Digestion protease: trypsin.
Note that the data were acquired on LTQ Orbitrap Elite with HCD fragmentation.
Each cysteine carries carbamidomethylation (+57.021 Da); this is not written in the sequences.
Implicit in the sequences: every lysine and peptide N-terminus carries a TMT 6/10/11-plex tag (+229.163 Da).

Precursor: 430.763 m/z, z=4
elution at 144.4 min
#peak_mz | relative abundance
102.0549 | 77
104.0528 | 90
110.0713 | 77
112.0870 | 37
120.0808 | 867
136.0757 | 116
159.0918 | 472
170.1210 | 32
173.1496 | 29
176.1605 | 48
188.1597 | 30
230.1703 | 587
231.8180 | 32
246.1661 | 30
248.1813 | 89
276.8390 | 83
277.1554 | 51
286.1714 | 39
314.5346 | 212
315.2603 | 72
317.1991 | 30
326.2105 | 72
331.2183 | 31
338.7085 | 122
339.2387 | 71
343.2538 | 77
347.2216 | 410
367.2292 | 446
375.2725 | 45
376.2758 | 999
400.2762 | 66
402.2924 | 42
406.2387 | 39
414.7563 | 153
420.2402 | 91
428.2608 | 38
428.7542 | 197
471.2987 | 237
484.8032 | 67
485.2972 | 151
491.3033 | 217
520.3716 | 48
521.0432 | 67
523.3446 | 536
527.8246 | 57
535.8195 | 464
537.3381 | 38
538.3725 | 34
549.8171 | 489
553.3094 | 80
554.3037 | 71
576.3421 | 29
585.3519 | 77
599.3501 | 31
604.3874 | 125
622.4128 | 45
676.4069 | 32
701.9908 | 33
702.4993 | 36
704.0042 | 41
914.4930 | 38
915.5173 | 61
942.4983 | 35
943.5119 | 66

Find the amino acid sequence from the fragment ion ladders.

Given a precursor m/z of 430.763 and a charge of 4+, the neutral mass equals 1719.023 Da.

y series, read from the C-terminus, beginning at water plus a proton (19.018):
y1 376.2758: +357.2580 = K(+229.16)
y2 523.3446: +147.0688 = F
y3 622.4128: +99.0682 = V
Spacing between the final y ion and MH+: 1097.62 = a gap of unknown composition

With a proton (1.007) as the starting point, the b ladder from the N-terminus reads:
b1 343.2538: +342.2465 = L/I with the terminal +229.16
b2 400.2762: +57.0224 = G
b3 537.3381: +137.0619 = H

Across the two ladders, b 537.3381 to the complement of y 622.4128: 561.29 = a gap of unknown composition

From these steps alone: LGH<gap 561.29>VFK. L = Leu or Ile.

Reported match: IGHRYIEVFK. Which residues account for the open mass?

Gap 561.29 -> RYIE (561.291)
The whole peptide comes to 1719.024 Da, against 1719.023 measured.

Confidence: 99%
Identified fragments: 376.28 = y_1 | 523.34 = y_2 | 622.41 = y_3 | 343.25 = b_1 | 400.28 = b_2 | 537.34 = b_3 | 347.22 = b_4++ | 231.82 = b_4+++ | 428.75 = b_5++ | 286.17 = b_5+++ | 485.30 = b_6++ | 549.82 = b_7++ | 599.35 = b_8++ | 367.23 = y_4-H2O++ | 676.41 = b_4-NH3 | 338.71 = b_4-NH3++ | 420.24 = b_5-NH3++ | 315.26 = a_1 | 277.16 = internal YI | 102.05 = imm. E | 110.07 = imm. H | 112.09 = imm. R-NH3 | 120.08 = imm. F | 136.08 = imm. Y | 230.17 = whole tag